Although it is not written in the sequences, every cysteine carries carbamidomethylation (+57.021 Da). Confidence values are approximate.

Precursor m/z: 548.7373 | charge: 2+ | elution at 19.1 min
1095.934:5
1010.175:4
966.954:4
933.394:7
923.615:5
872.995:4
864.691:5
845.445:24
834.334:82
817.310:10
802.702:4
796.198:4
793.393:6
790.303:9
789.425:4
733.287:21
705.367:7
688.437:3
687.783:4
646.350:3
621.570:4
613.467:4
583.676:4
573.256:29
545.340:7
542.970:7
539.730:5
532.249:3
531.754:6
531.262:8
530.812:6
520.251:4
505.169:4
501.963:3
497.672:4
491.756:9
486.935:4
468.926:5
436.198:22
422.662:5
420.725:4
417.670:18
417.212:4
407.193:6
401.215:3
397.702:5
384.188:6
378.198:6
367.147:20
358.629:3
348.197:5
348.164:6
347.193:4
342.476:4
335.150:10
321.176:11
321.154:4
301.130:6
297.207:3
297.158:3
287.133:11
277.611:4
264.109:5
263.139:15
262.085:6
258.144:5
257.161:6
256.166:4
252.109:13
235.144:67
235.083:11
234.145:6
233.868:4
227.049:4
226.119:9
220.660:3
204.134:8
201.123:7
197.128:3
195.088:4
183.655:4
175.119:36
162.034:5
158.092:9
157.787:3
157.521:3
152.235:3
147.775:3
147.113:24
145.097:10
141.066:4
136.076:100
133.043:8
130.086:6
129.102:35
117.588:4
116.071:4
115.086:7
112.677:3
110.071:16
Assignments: 175.119 y(1) +R; 335.150 y(2) +C; 436.198 y(3) +T; 573.256 y(4) +H; 287.133 y(4)++; 733.287 y(5) +C; 367.147 y(5)++; 834.334 y(6) +T; 417.670 y(6)++; 933.394 y(7) +V; 263.139 b(2) +YV; 158.092 y(1)-NH3; 817.310 y(6)-NH3; 235.144 a(2); 539.730 precursor-H2O++; 201.123 int VT; 262.085 int TC; 110.071 imm. H; 133.043 imm. C(cam); 136.076 imm. Y
Interpretation: YVTCHTCR (99%)
Mods: only the fixed ones
Precursor error: +1.0 ppm
Explained intensity: 51%
Protein match: Eukaryotic translation initiation factor 2 subunit 2 (EIF2S2, P20042)
Location: 278-285
Organism: Homo sapiens
Observed mass: 1095.460 Da

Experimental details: Material from Homo sapiens was analysed. Sample details: clinical group: histologically normal; time: adult; material: retina; extract: basic reversed-phase peptide fractionation; method: basic reversed-phase fractionation, LTQ Orbitrap Elite; fraction: 17. Note that fragmentation was by HCD.